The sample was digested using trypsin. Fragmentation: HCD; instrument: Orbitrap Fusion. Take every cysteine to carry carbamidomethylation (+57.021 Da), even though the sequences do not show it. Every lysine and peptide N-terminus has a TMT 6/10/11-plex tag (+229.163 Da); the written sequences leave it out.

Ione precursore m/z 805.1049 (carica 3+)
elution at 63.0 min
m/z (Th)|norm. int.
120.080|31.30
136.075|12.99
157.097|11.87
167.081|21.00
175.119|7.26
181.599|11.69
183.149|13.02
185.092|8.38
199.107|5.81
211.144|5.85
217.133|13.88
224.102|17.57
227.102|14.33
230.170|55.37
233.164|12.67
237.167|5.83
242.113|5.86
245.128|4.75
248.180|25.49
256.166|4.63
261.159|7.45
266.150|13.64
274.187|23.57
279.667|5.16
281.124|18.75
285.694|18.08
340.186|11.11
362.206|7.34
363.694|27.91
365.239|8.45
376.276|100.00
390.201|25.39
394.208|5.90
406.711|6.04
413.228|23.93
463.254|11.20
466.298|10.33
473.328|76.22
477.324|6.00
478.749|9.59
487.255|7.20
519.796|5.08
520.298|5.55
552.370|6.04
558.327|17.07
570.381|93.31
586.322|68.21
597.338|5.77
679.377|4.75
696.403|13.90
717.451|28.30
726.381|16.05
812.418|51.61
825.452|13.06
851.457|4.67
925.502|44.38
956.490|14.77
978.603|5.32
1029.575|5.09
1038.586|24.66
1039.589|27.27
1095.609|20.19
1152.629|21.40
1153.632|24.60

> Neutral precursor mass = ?
The expression (m/z − 1.00728) × 3 evaluates to 2412.293 Da.

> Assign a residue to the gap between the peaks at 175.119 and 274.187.
The two peaks differ by 99.068; this matches valine (V), residue mass 99.068.

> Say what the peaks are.
175.12 y1; 274.19 y2; 696.40 y6; 1029.58 y9; 466.30 b2; 597.34 b3; 726.38 b4; 363.69 b4++; 825.45 b5; 413.23 b5++; 956.49 b6; 478.75 b6++; 679.38 y6-NH3; 120.08 imm(F); 136.08 imm(Y); 230.17 tag ion

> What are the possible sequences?
VHMEVMPLFAGYLPLPDVR 99%

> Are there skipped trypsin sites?
No missed cleavages.

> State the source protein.
Trafficking protein particle complex subunit 10 (Trappc10, F1MAQ4), residues 1145 to 1163 (shared; other genes: 1).